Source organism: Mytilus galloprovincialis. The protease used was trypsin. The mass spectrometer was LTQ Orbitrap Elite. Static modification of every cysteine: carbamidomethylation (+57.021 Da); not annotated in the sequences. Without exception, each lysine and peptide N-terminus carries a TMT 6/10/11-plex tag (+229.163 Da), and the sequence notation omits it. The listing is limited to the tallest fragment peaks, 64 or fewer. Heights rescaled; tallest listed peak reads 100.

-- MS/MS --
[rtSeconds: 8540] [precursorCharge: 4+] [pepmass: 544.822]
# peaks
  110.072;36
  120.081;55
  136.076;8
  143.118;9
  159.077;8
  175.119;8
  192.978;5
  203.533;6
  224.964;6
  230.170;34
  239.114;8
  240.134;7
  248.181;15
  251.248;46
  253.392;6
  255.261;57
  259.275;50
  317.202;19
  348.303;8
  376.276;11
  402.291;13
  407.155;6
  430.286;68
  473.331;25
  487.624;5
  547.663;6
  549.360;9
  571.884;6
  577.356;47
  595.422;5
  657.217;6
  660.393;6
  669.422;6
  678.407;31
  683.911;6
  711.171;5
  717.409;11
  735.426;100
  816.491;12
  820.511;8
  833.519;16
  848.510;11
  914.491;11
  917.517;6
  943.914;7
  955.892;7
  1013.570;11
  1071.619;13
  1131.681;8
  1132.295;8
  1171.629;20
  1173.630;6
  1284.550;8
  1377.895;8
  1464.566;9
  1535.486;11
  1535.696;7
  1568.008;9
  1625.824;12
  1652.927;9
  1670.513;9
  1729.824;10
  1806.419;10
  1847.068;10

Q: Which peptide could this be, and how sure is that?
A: {"SLFTGLSAVTHFGRPK": "firm, 99%"}

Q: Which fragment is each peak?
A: imm. H = 110.072 | imm. F = 120.081 | TG internal = 159.077 | tag ion = 230.170 | TH internal = 239.114 | b1 = 317.202 | y1 = 376.276 | a2 = 402.291 | b2 = 430.286 | y2 = 473.331 | a3 = 549.360 | b3 = 577.356 | b4-H2O = 660.393 | y4-NH3 = 669.422 | b4 = 678.407 | b5-H2O = 717.409 | b5 = 735.426 | y5-NH3 = 816.491 | a6 = 820.511 | y5 = 833.519 | b6 = 848.510 | y7 = 1071.619

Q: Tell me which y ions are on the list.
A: y1, y2, y5 and y7.

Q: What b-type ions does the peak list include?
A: b1, b2, b3, b4, b5 and b6.